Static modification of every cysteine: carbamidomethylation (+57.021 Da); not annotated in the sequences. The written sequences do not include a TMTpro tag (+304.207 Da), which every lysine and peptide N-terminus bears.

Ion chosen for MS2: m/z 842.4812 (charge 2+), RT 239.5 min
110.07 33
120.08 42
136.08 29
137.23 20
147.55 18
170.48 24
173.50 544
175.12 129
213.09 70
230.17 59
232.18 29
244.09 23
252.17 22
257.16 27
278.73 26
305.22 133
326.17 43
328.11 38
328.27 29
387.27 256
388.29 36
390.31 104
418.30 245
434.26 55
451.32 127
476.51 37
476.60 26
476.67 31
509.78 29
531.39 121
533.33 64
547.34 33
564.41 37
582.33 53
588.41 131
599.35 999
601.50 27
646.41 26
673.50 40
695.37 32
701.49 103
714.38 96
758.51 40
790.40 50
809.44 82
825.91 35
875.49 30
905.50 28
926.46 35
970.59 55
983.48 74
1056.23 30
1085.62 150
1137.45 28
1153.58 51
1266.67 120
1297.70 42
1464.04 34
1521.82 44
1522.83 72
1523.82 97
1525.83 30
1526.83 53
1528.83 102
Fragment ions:
175.12	y1 +R
387.27	y3 +LV
599.35	y5 +PD
714.38	y6 +D
926.46	y8 +PD
983.48	y9 +G
1153.58	y11 +GI
1266.67	y12 +L
418.30	b1 +I
531.39	b2 +L
588.41	b3 +G
701.49	b4 +I
758.51	b5 +G
970.59	b7 +PD
1085.62	b8 +D
1297.70	b10 +PD
257.16	y2-NH3
582.33	y5-NH3
390.31	a1
673.50	a4
213.09	internal-PD
326.17	internal-PDL
328.11	internal-PDD
305.22	whole tag
Interpretation: ILGIGPDDPDLVR
Chance of being right: 99%
Elemental formula: C69[13C]7H127N17[15N]2O23
Bond coverage: 9 of 12
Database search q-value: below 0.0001
From protein: Lanosterol synthase (Lss, Q8BLN5)
Protein positions: 164-176
Protein's organism: Mus musculus
Residues whose order the peaks leave open: P6-D7, P9-D10, L11-V12

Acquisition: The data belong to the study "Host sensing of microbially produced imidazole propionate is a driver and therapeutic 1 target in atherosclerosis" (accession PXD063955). Species sampled: Mus musculus. Proteolysis: trypsin. Precursors were fragmented using HCD; instrument: Orbitrap Fusion.